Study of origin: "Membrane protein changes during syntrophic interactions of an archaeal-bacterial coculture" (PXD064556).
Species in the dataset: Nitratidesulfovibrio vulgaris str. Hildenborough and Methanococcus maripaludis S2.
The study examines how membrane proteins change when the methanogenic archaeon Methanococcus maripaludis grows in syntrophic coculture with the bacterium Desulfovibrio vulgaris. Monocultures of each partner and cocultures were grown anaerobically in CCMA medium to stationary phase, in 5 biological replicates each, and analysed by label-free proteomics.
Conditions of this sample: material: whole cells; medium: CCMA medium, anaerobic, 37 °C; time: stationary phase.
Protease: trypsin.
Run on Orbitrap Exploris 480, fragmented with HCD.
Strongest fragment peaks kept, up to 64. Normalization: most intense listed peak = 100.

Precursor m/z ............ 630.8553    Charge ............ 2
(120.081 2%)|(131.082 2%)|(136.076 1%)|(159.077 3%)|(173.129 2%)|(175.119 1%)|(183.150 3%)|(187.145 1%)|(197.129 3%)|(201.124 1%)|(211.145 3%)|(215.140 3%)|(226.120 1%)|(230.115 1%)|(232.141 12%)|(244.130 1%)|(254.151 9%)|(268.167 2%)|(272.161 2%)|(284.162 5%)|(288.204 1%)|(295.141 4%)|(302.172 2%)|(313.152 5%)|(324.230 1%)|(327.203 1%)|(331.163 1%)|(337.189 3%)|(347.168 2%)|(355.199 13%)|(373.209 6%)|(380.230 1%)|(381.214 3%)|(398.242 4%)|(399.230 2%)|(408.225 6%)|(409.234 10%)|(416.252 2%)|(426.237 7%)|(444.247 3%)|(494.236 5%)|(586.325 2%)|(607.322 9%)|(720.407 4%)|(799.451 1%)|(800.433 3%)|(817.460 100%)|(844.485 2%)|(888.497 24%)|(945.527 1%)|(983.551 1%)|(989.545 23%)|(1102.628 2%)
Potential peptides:
- ASLTAPILFDGR (prob. 0.99)
Modifications: none; Theoretical neutral mass: 1259.6874 Da; Error: +6.9 ppm; Share of listed intensity explained: 87%; Bond coverage: 10 of 11; Taxon: Nitratidesulfovibrio vulgaris; Neutral mass: 1259.696 Da
Assignments:
  175.119 y1
  232.141 y2
  347.168 y3
  494.236 y4
  607.322 y5
  720.407 y6
  817.460 y7
  409.234 y7^2+
  888.497 y8
  989.545 y9
  1102.628 y10
  159.077 b2
  272.161 b3
  373.209 b4
  444.247 b5
  799.451 y7-H2O
  800.433 y7-NH3
  586.325 y11-H2O^2+
  254.151 b3-H2O
  355.199 b4-H2O
  426.237 b5-H2O
  131.082 a2
  416.252 a5
  173.129 int(SL-CO)
  183.150 int(PI-CO)
  187.145 int(LT-CO)
  197.129 int(LT-H2O)
  201.124 int(SL)
  211.145 int(PI)
  215.140 int(LT)
  284.162 int(SLT-H2O)
  302.172 int(SLT)
  324.230 int(PIL)
  120.081 Imm-F